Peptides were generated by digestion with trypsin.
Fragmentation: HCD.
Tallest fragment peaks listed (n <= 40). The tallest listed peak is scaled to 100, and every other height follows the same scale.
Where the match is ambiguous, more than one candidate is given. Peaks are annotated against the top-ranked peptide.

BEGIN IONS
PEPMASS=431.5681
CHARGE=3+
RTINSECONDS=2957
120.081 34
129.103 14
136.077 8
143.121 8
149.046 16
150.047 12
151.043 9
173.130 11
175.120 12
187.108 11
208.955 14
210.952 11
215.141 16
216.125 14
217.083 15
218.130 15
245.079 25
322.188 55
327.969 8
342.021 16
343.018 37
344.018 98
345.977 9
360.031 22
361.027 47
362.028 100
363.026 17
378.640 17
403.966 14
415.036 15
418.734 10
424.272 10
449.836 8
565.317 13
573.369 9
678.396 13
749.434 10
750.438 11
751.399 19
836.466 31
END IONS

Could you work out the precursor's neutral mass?
1291.682 Da [(m/z − 1.00728) × 3].

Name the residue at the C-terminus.
R = arginine.

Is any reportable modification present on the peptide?
No, there is none to report.

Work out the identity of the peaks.
322.188 y2; 120.081 imm(F); 836.466 y7; 678.396 y5; 565.317 y4; 175.120 y1; 187.108 a2; 749.434 y6; 418.734 y7++

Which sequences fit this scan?
VDELSALKDFR
Assignment confidence: 99%
Could also be: -

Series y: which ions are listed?
y1, y2, y4, y5, y6 and y7.

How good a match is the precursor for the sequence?
The error is +4.1 ppm, given a calculated m/z of 431.5663.